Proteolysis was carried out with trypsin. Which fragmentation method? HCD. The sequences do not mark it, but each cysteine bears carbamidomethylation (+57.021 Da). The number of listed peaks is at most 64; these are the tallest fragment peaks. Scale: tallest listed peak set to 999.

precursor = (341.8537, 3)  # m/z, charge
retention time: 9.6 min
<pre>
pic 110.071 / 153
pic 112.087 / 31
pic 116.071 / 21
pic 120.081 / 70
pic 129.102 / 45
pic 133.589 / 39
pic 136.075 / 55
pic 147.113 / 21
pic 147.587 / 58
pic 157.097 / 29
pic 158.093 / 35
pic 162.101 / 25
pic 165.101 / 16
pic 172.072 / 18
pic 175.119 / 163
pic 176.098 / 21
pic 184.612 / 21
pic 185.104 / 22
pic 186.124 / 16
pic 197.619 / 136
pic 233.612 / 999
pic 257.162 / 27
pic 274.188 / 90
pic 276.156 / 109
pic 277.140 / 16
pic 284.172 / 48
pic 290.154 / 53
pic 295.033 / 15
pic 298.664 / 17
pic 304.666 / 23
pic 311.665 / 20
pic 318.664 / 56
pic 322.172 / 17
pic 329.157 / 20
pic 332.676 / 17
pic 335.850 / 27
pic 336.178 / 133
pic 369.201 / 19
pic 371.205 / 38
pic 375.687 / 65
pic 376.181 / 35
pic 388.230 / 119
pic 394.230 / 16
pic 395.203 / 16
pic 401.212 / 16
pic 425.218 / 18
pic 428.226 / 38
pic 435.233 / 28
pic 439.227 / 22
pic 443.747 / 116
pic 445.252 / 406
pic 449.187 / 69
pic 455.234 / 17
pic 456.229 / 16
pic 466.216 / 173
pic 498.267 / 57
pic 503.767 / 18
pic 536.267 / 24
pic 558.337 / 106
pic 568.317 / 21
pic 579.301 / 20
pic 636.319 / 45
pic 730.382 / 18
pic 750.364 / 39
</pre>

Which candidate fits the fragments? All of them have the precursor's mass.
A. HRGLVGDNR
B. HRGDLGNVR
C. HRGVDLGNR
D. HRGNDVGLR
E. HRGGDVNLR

The answer is B, HRGDLGNVR.

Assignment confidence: confident, 99%
Interpreted peaks: {"y1 +R": 175.119, "y2 +V": 274.188, "y3 +N": 388.230, "y4 +G": 445.252, "y5 +L": 558.337, "y7 +GD": 730.382, "y8 2+ +R": 443.747, "b2 2+ +HR": 147.587, "b3 2+ +G": 176.098, "b4 +D": 466.216, "b4 2+": 233.612, "b5 +L": 579.301, "b5 2+": 290.154, "b6 +G": 636.319, "b6 2+": 318.664, "b7 +N": 750.364, "b7 2+": 375.687, "b8 2+ +V": 425.218, "y1-NH3": 158.093, "y2-NH3": 257.162, "y3-NH3": 371.205, "y4-NH3": 428.226, "y8-NH3 2+": 435.233, "b2-H2O": 276.156, "b2-NH3": 277.140, "b4-NH3": 449.187, "p-H2O 3+": 335.850, "p-NH3 3+": 336.178, "internal-GN": 172.072, "internal-RGD": 329.157, "imm. H": 110.071, "imm. R-NH3": 112.087}